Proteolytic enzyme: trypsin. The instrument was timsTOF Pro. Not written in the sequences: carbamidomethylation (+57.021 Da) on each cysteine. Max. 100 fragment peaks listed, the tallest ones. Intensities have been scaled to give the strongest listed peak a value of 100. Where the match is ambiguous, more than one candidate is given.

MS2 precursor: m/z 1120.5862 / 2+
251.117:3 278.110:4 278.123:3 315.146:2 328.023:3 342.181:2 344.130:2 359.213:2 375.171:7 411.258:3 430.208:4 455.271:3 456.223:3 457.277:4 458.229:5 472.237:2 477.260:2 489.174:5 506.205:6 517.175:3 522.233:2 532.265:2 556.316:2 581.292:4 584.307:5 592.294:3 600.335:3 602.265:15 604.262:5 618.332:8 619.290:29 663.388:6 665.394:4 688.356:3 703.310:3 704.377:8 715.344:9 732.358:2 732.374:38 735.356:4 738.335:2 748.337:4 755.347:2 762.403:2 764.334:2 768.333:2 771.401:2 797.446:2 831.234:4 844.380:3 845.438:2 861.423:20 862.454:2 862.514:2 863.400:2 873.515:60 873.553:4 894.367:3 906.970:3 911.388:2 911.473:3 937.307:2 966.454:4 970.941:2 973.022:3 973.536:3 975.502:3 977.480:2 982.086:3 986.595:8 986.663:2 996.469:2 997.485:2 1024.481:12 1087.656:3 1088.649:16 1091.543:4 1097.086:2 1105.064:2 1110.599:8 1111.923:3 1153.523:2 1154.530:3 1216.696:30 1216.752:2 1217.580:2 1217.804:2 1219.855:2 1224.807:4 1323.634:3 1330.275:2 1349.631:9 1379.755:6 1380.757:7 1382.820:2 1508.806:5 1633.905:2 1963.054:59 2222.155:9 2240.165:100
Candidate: YNPMLIEYETLPIFELVR
Posterior probability: 0.99
PTMs: none
Formula: C106H162N22O29S
Calculated monoisotopic mass: 2239.1599 Da
Precursor error: -0.9 ppm
Matched intensity: 68%
Bonds covered: 11 of 17
Measured neutral mass: 2239.158 Da
Residues whose order the peaks leave open: Y1-N2, P12-I13, F14-R18
Fragment annotation:
y5: 663.388
y7: 873.515
y8: 986.595
y9: 1087.656
y10: 1216.696
y11: 1379.755
y12: 1508.806
y16: 1963.054
b2: 278.110
b3: 375.171
b4: 506.205
b5: 619.290
b6: 732.374
b7: 861.423
b8: 1024.481
b9: 1153.523
y10-NH3^2: 600.335
y16-H2O^2: 973.022
y16-NH3^2: 973.536
b4-NH3: 489.174
b5-NH3: 602.265
b6-NH3: 715.344
b7-NH3: 844.380
b11-H2O: 1349.631
a6: 704.377
precursor: 2240.165
PMLI internal: 455.271
PMLIE internal: 584.307
b9+i: 1154.530
y11+i: 1380.757